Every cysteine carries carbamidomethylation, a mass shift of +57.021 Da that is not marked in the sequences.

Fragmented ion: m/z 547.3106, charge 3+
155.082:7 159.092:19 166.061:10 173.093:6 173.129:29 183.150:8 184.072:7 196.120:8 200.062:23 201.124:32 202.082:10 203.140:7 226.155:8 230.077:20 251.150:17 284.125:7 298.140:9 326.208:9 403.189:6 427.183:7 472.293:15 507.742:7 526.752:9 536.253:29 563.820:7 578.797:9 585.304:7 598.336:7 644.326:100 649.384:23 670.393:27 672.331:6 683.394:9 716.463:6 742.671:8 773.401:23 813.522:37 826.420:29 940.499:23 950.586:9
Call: NDLSFIHPKALSGLK (probable)
Modified residues: none | Formula: C75H122N20O21 | Bond coverage: 5 of 14 | From protein: Leucine-rich repeat-containing G-protein coupled receptor 4 (Lgr4, A2ARI4) | Taxon: Mus musculus | Measured neutral mass: 1638.910 Da | Order not shown by the fragments: N1-D2, S4-I6, K9-K15
Peak annotations:
155.082 7 ?
159.092 19 ?
166.061 10 ?
173.093 6 ?
173.129 29 ?
183.150 8 ?
184.072 7 ?
196.120 8 ?
200.062 23 ?
201.124 32 ?
202.082 10 a2+
203.140 7 ?
226.155 8 ?
230.077 20 b2+
251.150 17 ?
284.125 7 ?
298.140 9 ?
326.208 9 ?
403.189 6 ?
427.183 7 ?
472.293 15 ?
507.742 7 ?
526.752 9 ?
536.253 29 ?
563.820 7 ?
578.797 9 ?
585.304 7 ?
598.336 7 ?
644.326 100 ?
649.384 23 y12++
670.393 27 ?
672.331 6 b6-H2O+
683.394 9 ?
716.463 6 y7+
742.671 8 ?
773.401 23 ?
813.522 37 y8+
826.420 29 ?
940.499 23 ?
950.586 9 y9+

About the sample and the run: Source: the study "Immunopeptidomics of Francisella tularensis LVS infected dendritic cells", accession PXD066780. No protease step here; the peptides were measured undigested. Mass spectrometer used: Q Exactive.